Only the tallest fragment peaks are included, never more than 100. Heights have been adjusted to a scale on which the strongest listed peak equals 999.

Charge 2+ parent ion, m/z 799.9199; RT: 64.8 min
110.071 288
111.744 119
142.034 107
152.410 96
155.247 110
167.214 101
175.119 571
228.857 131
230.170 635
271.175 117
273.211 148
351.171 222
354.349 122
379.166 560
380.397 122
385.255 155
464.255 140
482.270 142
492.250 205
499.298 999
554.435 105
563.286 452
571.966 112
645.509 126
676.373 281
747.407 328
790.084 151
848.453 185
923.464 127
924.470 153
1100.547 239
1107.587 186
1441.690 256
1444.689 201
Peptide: [TMT6plex]-C[Methylthio]LALATHDNPLR
Conf.: 99%
Formula: C65[13C]4H116N19[15N]O19S2 | Calculated monoisotopic mass: 1597.8272 Da | Precursor error: -1.2 ppm | Backbone bonds with an ion: 9 of 11 | Order not shown by the fragments: H7-D8, P10-L11
Marked peaks: imm H = 110.071 | y1 = 175.119 | cleaved tag = 230.170 | y2-NH3 = 271.175 | a1 = 351.171 | b1 = 379.166 | y3 = 385.255 | a2 = 464.255 | y4-NH3 = 482.270 | b2 = 492.250 | y4 = 499.298 | b3 = 563.286 | b4 = 676.373 | b5 = 747.407 | b6 = 848.453 | y8 = 923.464 | b8 = 1100.547 | y10 = 1107.587

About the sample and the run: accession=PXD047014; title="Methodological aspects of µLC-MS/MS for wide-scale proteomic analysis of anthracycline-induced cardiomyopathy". Biological source: Oryctolagus cuniculus. Sample conditions: strain: New Zealand White; material: left ventricular myocardium; tmt channels: daunorubicin-treated and saline control, 3 animals each. Digestion of the proteins employed trypsin. Note that the data were acquired on Q Exactive with HCD fragmentation.